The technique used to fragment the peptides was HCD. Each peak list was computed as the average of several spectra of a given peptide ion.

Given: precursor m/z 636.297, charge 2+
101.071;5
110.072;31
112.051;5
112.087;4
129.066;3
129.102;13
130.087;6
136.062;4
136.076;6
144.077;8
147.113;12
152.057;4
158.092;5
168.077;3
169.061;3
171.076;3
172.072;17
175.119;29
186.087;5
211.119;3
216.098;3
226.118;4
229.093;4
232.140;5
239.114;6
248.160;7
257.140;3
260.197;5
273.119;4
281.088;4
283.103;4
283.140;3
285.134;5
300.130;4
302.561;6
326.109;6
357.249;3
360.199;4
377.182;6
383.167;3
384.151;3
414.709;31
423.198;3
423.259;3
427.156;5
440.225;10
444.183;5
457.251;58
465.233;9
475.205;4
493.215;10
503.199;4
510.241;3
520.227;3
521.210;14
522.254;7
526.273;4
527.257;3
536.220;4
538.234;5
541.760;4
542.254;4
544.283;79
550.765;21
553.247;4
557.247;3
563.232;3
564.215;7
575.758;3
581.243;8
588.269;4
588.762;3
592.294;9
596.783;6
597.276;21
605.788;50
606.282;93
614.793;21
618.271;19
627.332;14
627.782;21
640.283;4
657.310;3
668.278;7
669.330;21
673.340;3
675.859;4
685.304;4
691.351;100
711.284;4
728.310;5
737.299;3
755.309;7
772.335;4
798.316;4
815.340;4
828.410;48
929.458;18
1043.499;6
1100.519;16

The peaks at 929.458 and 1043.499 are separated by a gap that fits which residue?
With a residue mass of 114.043, asparagine (N) matches the gap of 114.041.

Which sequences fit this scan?
(carb)-QGNTHFSPGQR (99%)

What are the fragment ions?
101.07 is imm(Q), 110.07 is imm(H), 112.09 is imm(R-NH3), 144.08 is a1, 158.09 is y1-NH3, 172.07 is b1, 175.12 is y1, 186.09 is int. GQ, 211.12 is int. TH-CO, 216.10 is int. NT, 229.09 is b2, 239.11 is int. TH, 257.14 is int. HF-CO, 273.12 is int. GNT, 283.14 is int. PGQ, 285.13 is int. HF, 326.11 is b3-NH3, 360.20 is y3, 414.71 is y7²⁺, 427.16 is b4-NH3, 440.23 is y4-NH3, 444.18 is b4, 457.25 is y4, 465.23 is y8²⁺, 522.25 is y9²⁺, 526.27 is y5-H2O, 527.26 is y5-NH3, 541.76 is y10-H2O²⁺, 542.25 is y10-NH3²⁺, 544.28 is y5, 550.77 is y10²⁺, 553.25 is a5, 563.23 is b5-H2O, 564.22 is b5-NH3, 581.24 is b5, 627.78 is p-NH3²⁺, 673.34 is y6-H2O, 691.35 is y6, 711.28 is b6-NH3, 728.31 is b6, 798.32 is b7-NH3, 815.34 is b7, 828.41 is y7, 929.46 is y8, 1043.50 is y9, 1100.52 is y10

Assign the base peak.
Peak m/z 691.351 -> y6: the last 6 residues (FSPGQR), charge 1+.

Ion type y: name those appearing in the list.
y1, y3, y4, y5, y6, y7, y8, y9 and y10.

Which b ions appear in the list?
b1, b2, b4, b5, b6 and b7.

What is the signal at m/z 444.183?
Identity of m/z 444.183: b4 - the first 4 residues (QGNT), charge 1+.